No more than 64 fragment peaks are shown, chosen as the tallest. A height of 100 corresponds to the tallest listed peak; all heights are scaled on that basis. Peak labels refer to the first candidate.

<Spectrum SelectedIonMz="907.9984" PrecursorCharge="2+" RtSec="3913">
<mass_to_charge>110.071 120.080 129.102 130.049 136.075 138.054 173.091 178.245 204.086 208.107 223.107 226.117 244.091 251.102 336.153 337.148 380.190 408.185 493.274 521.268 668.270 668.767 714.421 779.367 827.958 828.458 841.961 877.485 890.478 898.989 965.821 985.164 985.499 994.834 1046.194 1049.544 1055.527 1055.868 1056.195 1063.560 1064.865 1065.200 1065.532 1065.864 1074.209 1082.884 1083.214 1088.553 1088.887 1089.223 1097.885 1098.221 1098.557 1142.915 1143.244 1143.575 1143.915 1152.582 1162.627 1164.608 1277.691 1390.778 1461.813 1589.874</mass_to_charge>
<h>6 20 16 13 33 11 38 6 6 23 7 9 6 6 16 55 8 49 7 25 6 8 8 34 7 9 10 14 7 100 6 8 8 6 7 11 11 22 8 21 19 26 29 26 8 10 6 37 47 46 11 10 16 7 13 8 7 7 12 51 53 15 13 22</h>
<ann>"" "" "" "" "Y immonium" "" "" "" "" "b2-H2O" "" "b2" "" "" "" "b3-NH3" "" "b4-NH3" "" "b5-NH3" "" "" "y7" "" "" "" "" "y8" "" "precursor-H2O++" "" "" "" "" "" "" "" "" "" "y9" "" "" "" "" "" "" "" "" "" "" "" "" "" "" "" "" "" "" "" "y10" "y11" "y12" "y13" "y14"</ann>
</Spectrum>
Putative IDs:
1. QPQAIITWYKRGGSLP - firm
PTMs: none | Theoretical neutral mass: 1813.9839 Da | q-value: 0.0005 | Organism: Homo sapiens | Precursor neutral mass: 1813.982 Da | Residues the ladder does not order: Q1-P2, K10-P16

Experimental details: The sample comes from Homo sapiens. Conditions of this sample: material: tumor tissue; clinical group: clear cell renal cell carcinoma; extract: HLA class II peptides (Tü39 and L243 immunoprecipitation). No protease was used to prepare these peptides. Spectra from LTQ Orbitrap, fragmentation method HCD.